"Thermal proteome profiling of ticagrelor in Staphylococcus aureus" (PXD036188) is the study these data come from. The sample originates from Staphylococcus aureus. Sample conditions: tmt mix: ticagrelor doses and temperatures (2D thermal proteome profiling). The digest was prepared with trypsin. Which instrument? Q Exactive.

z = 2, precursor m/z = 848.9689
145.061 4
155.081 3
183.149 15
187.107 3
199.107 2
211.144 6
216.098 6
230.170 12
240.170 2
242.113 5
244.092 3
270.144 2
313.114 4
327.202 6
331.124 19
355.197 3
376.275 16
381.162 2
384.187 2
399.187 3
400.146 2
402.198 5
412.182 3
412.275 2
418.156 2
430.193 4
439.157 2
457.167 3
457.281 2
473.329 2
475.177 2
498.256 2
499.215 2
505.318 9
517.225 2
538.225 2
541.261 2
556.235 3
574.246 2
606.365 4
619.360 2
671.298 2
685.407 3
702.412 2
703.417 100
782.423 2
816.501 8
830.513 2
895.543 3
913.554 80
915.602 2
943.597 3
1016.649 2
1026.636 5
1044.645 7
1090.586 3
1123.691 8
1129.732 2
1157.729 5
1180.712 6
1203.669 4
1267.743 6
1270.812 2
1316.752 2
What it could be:
1. SGADVSGPIPLPTEK[+229.1629]	high
Modified residues: a TMT 6/10/11-plex tag on K15
Chemical formula: C72[13C]4H126N17[15N]O25
Error: -0.8 ppm
Protein: Small ribosomal subunit protein uS10 (rpsJ, Q931G5)
Location: 32-46
Protein's organism: Staphylococcus aureus
Observed mass: 1695.923 Da
Stretches of unproven order: S1-G2
Annotation: y1 376.275, y2 505.318, y3 606.365, y4 703.417, y5 816.501, y6 913.554, y7 1026.636, y8 1123.691, y9 1180.712, y10 1267.743, b2 145.061, b3 216.098, b4 331.124, b5 430.193, b6 517.225, b7 574.246, b8 671.298, y4-H2O 685.407, y6-H2O 895.543, b4-H2O 313.114, b5-H2O 412.182, b6-H2O 499.215, b7-H2O 556.235, a5 402.198, int. GP 155.081, int. PI-CO 183.149, int. VS 187.107, int. PT 199.107, int. PI 211.144, int. SGP 242.113, int. GAD 244.092, int. SGPI 355.197, whole tag 230.170